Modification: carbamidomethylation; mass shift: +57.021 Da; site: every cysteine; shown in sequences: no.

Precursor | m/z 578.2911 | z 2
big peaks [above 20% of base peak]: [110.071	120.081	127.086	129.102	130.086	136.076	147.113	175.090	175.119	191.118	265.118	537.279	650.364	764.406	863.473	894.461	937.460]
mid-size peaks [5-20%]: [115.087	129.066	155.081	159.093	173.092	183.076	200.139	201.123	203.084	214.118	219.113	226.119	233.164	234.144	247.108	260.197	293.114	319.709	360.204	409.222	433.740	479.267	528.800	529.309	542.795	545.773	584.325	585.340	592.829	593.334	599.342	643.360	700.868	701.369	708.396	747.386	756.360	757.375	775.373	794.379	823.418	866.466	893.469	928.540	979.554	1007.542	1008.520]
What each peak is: imm F at 120.081, imm Y at 136.076, y(1)+ at 175.119, a(2)+ at 265.118, b(2)+ at 293.114, y(3)+ at 409.222, y(4)+ at 537.279, y(5)+ at 650.364, y(6)-NH3+ at 747.386, y(6)+ at 764.406, y(7)+ at 863.473, y(8)-H2O+ at 1008.520
Top hit: EYVNIQSFR (confidence 0.99)
Elemental formula: C52H78N14O16; Calculated mass: 1154.5720 Da; Mass error: -3.8 ppm; Intensity explained: 39%; Cleavages seen: 6 of 8; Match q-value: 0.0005; Source protein: Inositol polyphosphate 5-phosphatase OCRL (Ocrl, Q6NVF0); Location: 232-240; Organism: Mus musculus; Measured neutral mass: 1154.568 Da; Order not fixed by the main ion series: E1-Y2, S7-F8

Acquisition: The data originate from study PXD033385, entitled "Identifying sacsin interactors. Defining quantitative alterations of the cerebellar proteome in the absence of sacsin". Species listed for the study: Homo sapiens and Mus musculus. Experimental condition: strain: C57BL/6; material: cerebellum; genotype: wild type; extract: whole tissue lysate (8 M urea); method: Orbitrap Exploris 480. Enzyme used for proteolysis: trypsin. Acquired with HCD fragmentation.